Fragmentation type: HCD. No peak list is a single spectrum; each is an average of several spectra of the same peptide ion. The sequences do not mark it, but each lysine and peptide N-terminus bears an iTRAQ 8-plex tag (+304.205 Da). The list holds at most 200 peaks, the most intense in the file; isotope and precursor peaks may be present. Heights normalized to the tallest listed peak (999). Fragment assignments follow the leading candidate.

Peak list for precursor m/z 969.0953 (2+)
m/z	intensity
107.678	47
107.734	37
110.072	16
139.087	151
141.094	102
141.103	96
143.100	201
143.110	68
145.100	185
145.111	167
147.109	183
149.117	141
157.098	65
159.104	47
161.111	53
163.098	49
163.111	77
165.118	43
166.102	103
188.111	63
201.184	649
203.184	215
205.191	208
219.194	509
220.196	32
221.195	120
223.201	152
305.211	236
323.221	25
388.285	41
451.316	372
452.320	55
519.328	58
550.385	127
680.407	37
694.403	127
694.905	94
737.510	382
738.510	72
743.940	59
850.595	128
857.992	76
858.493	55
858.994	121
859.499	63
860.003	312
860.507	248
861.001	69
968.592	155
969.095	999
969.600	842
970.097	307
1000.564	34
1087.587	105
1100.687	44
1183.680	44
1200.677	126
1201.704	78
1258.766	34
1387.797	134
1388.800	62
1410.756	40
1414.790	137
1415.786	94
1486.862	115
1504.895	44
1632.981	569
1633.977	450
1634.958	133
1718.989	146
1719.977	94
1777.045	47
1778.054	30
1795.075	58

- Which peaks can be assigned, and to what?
  - 451.316: y(1)
- 550.385: y(2)
- 1000.564: y(6)
- 1087.587: y(7)
- 1200.677: y(8)
- 737.510: b(1)
- 850.595: b(2)
- 1100.687: b(4)
- 1258.766: b(6)
- 1387.797: b(7)
- 694.403: b(7)^2
- 1486.862: b(8)
- 743.940: b(8)^2
- 969.095: precursor^2
- 305.211: tag ion
- 452.320: y(1)+i
- 694.905: b(7)^2+i
- 738.510: b(1)+i
- 969.600: precursor^2+i
- 970.097: precursor^2+2i
- 1388.800: b(7)+i

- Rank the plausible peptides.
  1) KLSYTGEVK	99%

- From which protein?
  Transaldolase B (talB, P0A870), residues 262 to 270.

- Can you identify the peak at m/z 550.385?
  m/z 550.385 represents y(2), namely the last 2 residues (VK), charge 1+.

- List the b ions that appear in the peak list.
  b1, b2, b4, b6, b7 and b8.

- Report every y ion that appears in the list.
  y1, y2, y6, y7 and y8.